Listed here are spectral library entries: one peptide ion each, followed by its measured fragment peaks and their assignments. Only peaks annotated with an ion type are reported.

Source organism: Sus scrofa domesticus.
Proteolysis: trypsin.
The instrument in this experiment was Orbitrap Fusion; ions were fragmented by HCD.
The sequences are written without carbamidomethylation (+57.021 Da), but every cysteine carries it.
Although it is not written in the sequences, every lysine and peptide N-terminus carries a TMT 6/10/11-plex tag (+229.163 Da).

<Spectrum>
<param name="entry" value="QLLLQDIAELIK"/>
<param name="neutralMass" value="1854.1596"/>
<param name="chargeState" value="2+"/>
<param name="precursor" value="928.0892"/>
<moz>101.071 102.055 230.170 358.227 376.275 471.312 489.360 584.392 602.442 697.480 731.490 940.560</moz>
<height>6.9 9.2 89.7 12.4 100.0 12.4 18.5 10.2 11.2 8.3 6.2 9.2</height>
<ann>"imm. Q" "imm. E" "whole tag" "b1" "y1" "b2" "y2" "b3" "y3" "b4" "y4" "b6"</ann>
</Spectrum>
Estimated confidence: 0.99

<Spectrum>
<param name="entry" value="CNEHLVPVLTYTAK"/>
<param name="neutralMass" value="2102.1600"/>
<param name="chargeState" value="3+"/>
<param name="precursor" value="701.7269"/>
<moz>102.055 110.071 133.043 136.075 169.133 197.128 215.139 230.170 296.196 310.212 376.275 376.670 377.164 385.676 390.201 411.260 442.218 447.312 476.251 491.752 504.243 530.348 540.277 548.360 605.290 633.285 688.367 693.414 711.422 742.348 770.343 812.469 855.434 883.427 925.553 954.497 982.495 1024.620 1103.665 1121.674</moz>
<height>1.9 34.2 1.8 4.4 25.1 18.9 2.1 38.7 2.1 7.0 27.3 2.1 1.6 100.0 2.2 3.6 28.0 20.4 1.7 11.6 6.8 1.8 1.7 33.0 7.3 47.6 1.5 1.5 25.0 9.0 44.3 27.5 6.3 28.1 18.6 3.8 18.4 3.8 2.3 16.8</height>
<ann>"imm. E" "imm. H" "imm. C(cam)" "imm. Y" "int. VP-CO" "int. VP" "int. LT" "whole tag" "int. VPV" "int. LVP" "y1" "b4-H2O^2" "b4-NH3^2" "b4^2" "b1" "int. PVLT" "b5^2" "y2" "a2" "b6^2" "b2" "y3-H2O" "b7^2" "y3" "a3" "b3" "b10-NH3^2" "y4-H2O" "y4" "a4" "b4" "y5" "a5" "b5" "y6" "a6" "b6" "y7" "y8-H2O" "y8"</ann>
</Spectrum>
Estimated confidence: 0.99

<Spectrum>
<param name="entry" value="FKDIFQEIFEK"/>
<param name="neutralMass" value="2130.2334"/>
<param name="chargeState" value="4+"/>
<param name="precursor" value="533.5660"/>
<moz>101.071 102.055 120.081 230.113 230.170 240.098 244.157 249.123 258.108 276.134 277.118 359.249 367.750 376.275 377.237 425.265 481.807 487.307 505.317 555.341 619.369 652.385 675.379 683.890 740.434 765.468 849.519 894.510 962.603 1109.671</moz>
<height>3.5 5.7 50.7 1.5 26.4 1.3 1.9 3.7 1.7 2.2 2.2 1.8 3.3 65.3 1.6 100.0 49.5 6.3 37.5 46.0 46.4 50.8 1.9 37.7 1.7 4.8 3.4 1.5 2.2 3.1</height>
<ann>"imm. Q" "imm. E" "imm. F" "int. QE-CO" "whole tag" "int. QE-H2O" "y2-H2O^2" "int. FE-CO" "int. QE" "int. FQ" "int. FE" "y1-NH3" "b2^2" "y1" "b1" "b3^2" "b4^2" "y2-H2O" "y2" "b5^2" "b6^2" "y3" "b7-NH3^2" "b7^2" "b8^2" "y4" "b3" "y5" "b4" "b5"</ann>
</Spectrum>
Estimated confidence: 0.99

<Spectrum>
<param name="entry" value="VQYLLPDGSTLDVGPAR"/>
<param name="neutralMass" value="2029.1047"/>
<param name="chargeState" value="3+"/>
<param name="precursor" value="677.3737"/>
<moz>136.076 175.119 230.170 270.108 301.243 329.238 383.205 400.230 457.297 499.298 592.364 614.323 620.359 705.443 727.408 733.443 828.450 846.526 972.507 1087.534 1184.587</moz>
<height>32.1 29.4 100.0 12.3 6.7 17.7 6.5 17.2 39.8 36.1 23.4 18.7 75.2 10.4 9.9 62.1 13.9 30.5 26.2 14.0 25.7</height>
<ann>"imm. Y" "y1" "whole tag" "int. PDG" "a1" "b1" "y4-NH3" "y4" "b2" "y5" "a3" "y6" "b3" "a4" "y7" "b4" "y8" "b5" "y10" "y11" "y12"</ann>
</Spectrum>
Estimated confidence: 0.99

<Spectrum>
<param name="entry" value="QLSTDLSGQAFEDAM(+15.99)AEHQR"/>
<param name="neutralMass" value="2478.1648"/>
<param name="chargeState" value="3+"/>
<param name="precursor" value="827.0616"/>
<moz>101.071 110.071 120.081 175.119 230.170 303.177 330.235 358.228 440.236 471.312 558.342 640.314 659.391 723.350 756.406 774.416 794.389 887.500 909.413 946.535 973.411 974.531 1031.550 1038.453 1159.607 1185.522 1230.649 1256.558</moz>
<height>11.2 13.3 24.1 36.9 96.5 13.1 6.8 20.7 13.3 18.1 15.2 16.4 12.0 9.8 5.8 100.0 12.0 43.4 22.6 6.4 11.1 15.6 13.2 20.7 8.8 15.9 7.0 6.8</height>
<ann>"imm. Q" "imm. H" "imm. F" "y1" "whole tag" "y2" "a1" "b1" "y3" "b2" "b3" "y5" "b4" "y6-CH4SO" "b5-H2O" "b5" "y7-CH4SO" "b6" "y8-CH4SO" "a7" "y8" "b7" "b8" "y9-CH4SO" "b9" "y10-CH4SO" "b10" "y11-CH4SO"</ann>
</Spectrum>
Estimated confidence: 0.99

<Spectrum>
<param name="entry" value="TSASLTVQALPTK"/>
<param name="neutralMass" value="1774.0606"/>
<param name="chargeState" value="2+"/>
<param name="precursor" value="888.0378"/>
<moz>230.170 299.172 303.223 331.217 376.275 418.250 461.291 477.323 489.286 548.322 574.376 576.318 661.408 687.460 689.402 758.497 772.440 790.449 869.535 871.509 879.526 985.624 1017.576 1088.613 1201.696</moz>
<height>100.0 2.8 5.2 10.4 42.1 11.1 4.7 6.9 13.5 2.9 61.5 14.6 4.4 9.7 14.7 9.1 4.1 18.3 2.5 3.2 4.6 4.8 12.9 18.4 12.2</height>
<ann>"whole tag" "int. VQA" "a1" "b1" "y1" "b2" "a3" "y2" "b3" "a4" "y3" "b4" "a5" "y4" "b5" "y5" "b6-H2O" "b6" "y6-NH3" "b7-H2O" "prec-NH3^2" "y7" "b8" "b9" "b10"</ann>
</Spectrum>
Estimated confidence: 0.90